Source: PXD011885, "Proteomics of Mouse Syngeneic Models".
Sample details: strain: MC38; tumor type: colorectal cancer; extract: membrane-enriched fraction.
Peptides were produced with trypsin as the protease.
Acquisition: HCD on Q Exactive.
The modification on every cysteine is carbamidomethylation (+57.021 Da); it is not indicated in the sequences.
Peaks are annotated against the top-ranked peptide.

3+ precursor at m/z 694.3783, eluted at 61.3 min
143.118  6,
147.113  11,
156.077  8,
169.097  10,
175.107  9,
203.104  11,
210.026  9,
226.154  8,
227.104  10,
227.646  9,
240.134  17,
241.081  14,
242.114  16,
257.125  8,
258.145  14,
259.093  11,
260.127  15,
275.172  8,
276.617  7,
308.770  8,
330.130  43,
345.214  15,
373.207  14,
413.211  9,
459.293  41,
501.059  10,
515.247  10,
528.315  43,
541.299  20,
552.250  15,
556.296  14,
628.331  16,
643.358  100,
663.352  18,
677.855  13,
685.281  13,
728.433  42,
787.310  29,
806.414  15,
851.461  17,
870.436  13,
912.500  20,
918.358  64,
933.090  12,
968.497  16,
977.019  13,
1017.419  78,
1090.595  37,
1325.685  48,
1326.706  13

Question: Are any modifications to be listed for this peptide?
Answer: No reportable modification.

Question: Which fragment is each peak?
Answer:
147.113,y1 +K
275.172,y2 +Q
528.315,y5 +GPV
728.433,y7 +TV
1325.685,y12
663.352,y12^2+
912.500,y17^2+
977.019,y18^2+ +E
258.145,b2 +KE
515.247,b5 +AGE
628.331,b6 +L
541.299,y10-H2O^2+
968.497,y18-NH3^2+
240.134,b2-H2O

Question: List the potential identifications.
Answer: KEAGELKPEEEITVGPVQK
Estimated probability: 99%

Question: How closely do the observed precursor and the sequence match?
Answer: Theory gives m/z 694.3757; the error is then +3.8 ppm.

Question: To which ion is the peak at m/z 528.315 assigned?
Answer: Peak at m/z 528.315, assigned y5: the last 5 residues (GPVQK), charge 1+.